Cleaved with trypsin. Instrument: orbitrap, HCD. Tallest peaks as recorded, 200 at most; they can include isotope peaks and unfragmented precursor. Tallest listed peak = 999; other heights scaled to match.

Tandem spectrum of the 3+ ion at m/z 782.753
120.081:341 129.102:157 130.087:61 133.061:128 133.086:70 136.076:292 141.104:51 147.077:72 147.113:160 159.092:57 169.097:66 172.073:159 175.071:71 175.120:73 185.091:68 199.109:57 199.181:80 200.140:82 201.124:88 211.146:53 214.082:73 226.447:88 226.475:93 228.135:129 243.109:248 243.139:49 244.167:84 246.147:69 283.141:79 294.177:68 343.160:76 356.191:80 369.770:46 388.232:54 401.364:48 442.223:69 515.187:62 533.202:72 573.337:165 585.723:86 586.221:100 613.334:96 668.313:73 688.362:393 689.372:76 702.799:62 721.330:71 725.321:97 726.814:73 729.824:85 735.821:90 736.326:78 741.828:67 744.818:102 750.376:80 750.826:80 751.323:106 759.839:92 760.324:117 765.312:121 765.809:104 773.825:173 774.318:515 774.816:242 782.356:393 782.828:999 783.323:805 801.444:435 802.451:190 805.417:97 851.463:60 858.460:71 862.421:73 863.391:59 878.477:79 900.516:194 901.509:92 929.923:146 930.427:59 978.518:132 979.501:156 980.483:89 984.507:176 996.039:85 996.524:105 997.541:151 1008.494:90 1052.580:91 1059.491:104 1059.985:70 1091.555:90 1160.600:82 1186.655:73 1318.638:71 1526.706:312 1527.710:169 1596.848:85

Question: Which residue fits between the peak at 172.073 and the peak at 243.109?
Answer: The interval measures 71.036 and matches alanine (A), residue mass 71.037.

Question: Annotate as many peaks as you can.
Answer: 175.120 is y_1 +R, 573.337 is y_5, 688.362 is y_6 +N[Deamidated], 801.444 is y_7 +L, 900.516 is y_8 +V, 1186.655 is y_11 +SAQ, 1596.848 is y_15, 996.039 is y_19²⁺, 1052.580 is y_20²⁺ +L, 172.073 is b_2 +NG, 243.109 is b_3 +A, 356.191 is b_4 +L, 613.334 is b_7 +SGI, 750.376 is b_8 +H, 1160.600 is b_12, 858.460 is y_16-H2O²⁺, 802.451 is y_7+i

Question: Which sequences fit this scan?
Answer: NGALSGIHPAELSAQVLN[Deamidated]GLVER (confidence 99%)

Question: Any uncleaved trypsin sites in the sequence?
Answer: There are none.